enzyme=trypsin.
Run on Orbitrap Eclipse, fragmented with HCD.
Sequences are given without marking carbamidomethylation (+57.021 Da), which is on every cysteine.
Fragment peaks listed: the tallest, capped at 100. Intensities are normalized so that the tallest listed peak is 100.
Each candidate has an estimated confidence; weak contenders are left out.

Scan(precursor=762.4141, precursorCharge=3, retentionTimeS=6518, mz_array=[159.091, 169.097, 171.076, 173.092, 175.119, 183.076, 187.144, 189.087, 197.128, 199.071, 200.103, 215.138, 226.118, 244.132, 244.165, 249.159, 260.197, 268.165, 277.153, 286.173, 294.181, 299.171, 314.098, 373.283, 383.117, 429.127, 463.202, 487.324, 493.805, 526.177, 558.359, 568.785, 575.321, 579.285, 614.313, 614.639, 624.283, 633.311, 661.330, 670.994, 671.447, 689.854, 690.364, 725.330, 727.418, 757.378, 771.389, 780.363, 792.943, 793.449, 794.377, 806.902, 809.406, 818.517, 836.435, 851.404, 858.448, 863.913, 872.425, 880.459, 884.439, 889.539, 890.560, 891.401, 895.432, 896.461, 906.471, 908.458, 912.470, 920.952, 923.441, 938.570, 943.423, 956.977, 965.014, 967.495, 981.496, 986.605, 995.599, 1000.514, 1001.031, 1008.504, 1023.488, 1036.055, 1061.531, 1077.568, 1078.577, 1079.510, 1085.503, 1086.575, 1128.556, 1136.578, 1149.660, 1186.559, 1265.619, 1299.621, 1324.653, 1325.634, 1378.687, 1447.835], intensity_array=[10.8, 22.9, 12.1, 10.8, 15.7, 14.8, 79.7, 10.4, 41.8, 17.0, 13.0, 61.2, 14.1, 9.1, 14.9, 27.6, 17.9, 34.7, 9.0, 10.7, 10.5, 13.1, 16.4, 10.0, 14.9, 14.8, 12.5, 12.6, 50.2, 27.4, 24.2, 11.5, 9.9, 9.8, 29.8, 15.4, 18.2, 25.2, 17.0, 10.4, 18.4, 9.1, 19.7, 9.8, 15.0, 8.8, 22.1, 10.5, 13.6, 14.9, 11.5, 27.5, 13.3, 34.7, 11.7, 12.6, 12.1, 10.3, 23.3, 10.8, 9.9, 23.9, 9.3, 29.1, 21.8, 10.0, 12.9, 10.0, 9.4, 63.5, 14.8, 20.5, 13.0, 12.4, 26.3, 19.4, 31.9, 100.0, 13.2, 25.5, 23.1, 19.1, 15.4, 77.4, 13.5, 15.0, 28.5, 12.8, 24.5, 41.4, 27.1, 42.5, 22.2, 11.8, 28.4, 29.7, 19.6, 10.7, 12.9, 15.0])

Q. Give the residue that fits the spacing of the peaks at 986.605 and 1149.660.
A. The spacing of 163.055 matches tyrosine (Y), whose residue mass is 163.063.

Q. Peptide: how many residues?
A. It contains 21 residues.

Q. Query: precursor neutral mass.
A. M = (m/z − 1.00728) × 3 = 2284.220 Da.

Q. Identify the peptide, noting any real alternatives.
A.
1. ITAASQEHGLQYPAFIANLIK - 0.99

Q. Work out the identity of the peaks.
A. internal-PA = 169.097 | internal-TA = 173.092 | y3++ = 187.144 | b2-H2O+ = 197.128 | b2+ = 215.138 | y4++ = 244.165 | y2+ = 260.197 | b3-H2O+ = 268.165 | b3+ = 286.173 | internal-GLQ = 299.171 | y3+ = 373.283 | y4+ = 487.324 | y9++ = 493.805 | y5+ = 558.359 | b11++ = 568.785 | y6+ = 671.447 | b13-H2O++ = 689.854 | y14++ = 792.943 | y14++ 13C = 793.449 | y7+ = 818.517 | y8+ = 889.539 | b9+ = 895.432 | b18++ = 956.977 | y17++ = 965.014 | y9+ = 986.605 | y18++ = 1000.514 | b10+ = 1008.504 | y19++ = 1036.055 | b20-NH3++ = 1061.531 | y20-H2O++ = 1077.568 | y20++ = 1086.575 | b11+ = 1136.578 | y10+ = 1149.660 | b12+ = 1299.621 | b13-H2O+ = 1378.687 | y13+ = 1447.835

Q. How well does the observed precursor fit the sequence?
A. m/z calculated: 762.4145. Resulting error: -0.5 ppm.